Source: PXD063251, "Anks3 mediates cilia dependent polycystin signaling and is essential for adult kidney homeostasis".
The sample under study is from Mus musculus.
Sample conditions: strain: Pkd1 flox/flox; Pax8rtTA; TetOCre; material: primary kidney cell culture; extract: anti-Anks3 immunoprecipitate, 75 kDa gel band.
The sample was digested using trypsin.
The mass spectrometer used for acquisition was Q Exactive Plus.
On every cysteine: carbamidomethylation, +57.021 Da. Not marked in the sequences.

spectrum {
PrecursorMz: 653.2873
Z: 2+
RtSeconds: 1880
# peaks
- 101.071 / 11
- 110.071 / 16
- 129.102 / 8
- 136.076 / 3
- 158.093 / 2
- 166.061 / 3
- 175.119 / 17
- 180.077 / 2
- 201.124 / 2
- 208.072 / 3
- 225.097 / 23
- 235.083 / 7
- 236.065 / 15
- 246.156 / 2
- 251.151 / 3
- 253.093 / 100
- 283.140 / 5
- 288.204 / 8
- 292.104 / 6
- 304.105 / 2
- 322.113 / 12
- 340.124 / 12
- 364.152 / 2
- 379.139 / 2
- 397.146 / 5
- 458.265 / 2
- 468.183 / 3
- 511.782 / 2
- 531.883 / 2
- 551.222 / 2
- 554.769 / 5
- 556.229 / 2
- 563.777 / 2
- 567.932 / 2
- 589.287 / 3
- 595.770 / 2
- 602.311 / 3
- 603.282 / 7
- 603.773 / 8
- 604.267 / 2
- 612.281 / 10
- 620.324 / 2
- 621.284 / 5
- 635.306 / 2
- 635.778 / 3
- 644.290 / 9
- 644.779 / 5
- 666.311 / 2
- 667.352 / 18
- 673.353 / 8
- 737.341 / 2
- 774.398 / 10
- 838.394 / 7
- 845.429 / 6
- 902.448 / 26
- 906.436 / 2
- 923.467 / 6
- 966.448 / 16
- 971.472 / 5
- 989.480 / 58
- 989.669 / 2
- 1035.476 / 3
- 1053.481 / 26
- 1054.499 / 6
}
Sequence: DHSGATACM[Oxidation]LAR
Chance of being right: 99%
PTMs: oxidation on M9; Elemental formula: C50H84N18O19S2; Monoisotopic mass: 1304.5602 Da; Explained intensity: 66%; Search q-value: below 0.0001; Species: Mus musculus; Neutral mass: 1304.560 Da; Order not shown by the fragments: C8-L10
Ions assigned:
b2: 253.09
y10-CH4SO: 989.48
y9-CH4SO: 902.45
y10: 1053.48
a2: 225.10
y1: 175.12
y9: 966.45
immonium H: 110.07
b3: 340.12
b3-H2O: 322.11
y7: 838.39
b2-H2O: 235.08
y8-CH4SO: 845.43
b4: 397.15
precursor-NH3²⁺: 644.78
precursor-CH4SO²⁺: 621.28
b5: 468.18
y10-H2O: 1035.48
y5-CH4SO: 602.31
y6: 737.34
b6-H2O: 551.22
b4-H2O: 379.14
y11²⁺: 595.77
y2: 246.16
y1-NH3: 158.09
y11-CH4SO²⁺: 563.78
y5: 666.31